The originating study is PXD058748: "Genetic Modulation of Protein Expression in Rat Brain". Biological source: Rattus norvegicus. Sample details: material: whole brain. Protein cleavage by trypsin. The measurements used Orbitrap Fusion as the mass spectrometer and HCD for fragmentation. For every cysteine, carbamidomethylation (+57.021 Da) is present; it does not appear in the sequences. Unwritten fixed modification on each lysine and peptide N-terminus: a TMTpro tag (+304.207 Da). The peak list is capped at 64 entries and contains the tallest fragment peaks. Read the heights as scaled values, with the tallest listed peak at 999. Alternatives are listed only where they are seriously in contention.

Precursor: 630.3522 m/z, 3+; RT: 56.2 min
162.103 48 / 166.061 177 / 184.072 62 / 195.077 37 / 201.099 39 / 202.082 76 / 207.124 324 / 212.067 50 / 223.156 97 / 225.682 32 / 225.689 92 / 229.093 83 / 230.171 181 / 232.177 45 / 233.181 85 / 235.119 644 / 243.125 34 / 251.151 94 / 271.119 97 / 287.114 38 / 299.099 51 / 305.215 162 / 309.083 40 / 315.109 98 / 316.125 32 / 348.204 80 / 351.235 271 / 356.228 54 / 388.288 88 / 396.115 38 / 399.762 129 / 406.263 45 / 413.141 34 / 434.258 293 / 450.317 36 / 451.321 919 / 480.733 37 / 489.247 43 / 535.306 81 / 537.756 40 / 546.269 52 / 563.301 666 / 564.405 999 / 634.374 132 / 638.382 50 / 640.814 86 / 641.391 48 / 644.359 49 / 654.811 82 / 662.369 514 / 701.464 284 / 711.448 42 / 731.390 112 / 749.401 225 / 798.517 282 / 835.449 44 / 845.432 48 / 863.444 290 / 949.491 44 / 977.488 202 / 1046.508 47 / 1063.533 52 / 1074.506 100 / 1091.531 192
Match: EEVSNNNPHLK
Confidence: secure, 99%
Chemical formula: C69[13C]14H135N19[15N]4O26; Monoisotopic mass: 1888.0300 Da; Mass error: +2.5 ppm; Backbone bonds with an ion: 10 of 10; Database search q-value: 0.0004; Source protein: GrpE protein homolog 1, mitochondrial (Grpel1, P97576); Residues: 128-138; Protein's organism: Rattus norvegicus; Neutral mass: 1888.035 Da
What each peak is:
162.103 48 [n/a] / 166.061 177 [n/a] / 184.072 62 [SN-H2O internal] / 195.077 37 [n/a] / 201.099 39 [NN-CO internal] / 202.082 76 [SN internal] / 207.124 324 [PH-CO internal] / 212.067 50 [n/a] / 223.156 97 [HL-CO internal] / 225.682 32 [n/a] / 225.689 92 [n/a] / 229.093 83 [NN internal] / 230.171 181 [n/a] / 232.177 45 [n/a] / 233.181 85 [n/a] / 235.119 644 [PH internal] / 243.125 34 [n/a] / 251.151 94 [HL internal] / 271.119 97 [n/a] / 287.114 38 [n/a] / 299.099 51 [n/a] / 305.215 162 [intact tag] / 309.083 40 [n/a] / 315.109 98 [n/a] / 316.125 32 [SNN internal] / 348.204 80 [PHL internal] / 351.235 271 [y3²⁺] / 356.228 54 [n/a] / 388.288 88 [n/a] / 396.115 38 [n/a] / 399.762 129 [y4²⁺] / 406.263 45 [a1] / 413.141 34 [n/a] / 434.258 293 [b1] / 450.317 36 [n/a] / 451.321 919 [y1] / 480.733 37 [n/a] / 489.247 43 [n/a] / 535.306 81 [a2] / 537.756 40 [n/a] / 546.269 52 [n/a] / 563.301 666 [b2] / 564.405 999 [y2] / 634.374 132 [a3] / 638.382 50 [n/a] / 640.814 86 [n/a] / 641.391 48 [n/a] / 644.359 49 [b3-H2O] / 654.811 82 [b9-NH3²⁺] / 662.369 514 [b3] / 701.464 284 [y3] / 711.448 42 [n/a] / 731.390 112 [b4-H2O] / 749.401 225 [b4] / 798.517 282 [y4] / 835.449 44 [a5] / 845.432 48 [b5-H2O] / 863.444 290 [b5] / 949.491 44 [a6] / 977.488 202 [b6] / 1046.508 47 [n/a] / 1063.533 52 [a7] / 1074.506 100 [b7-NH3] / 1091.531 192 [b7]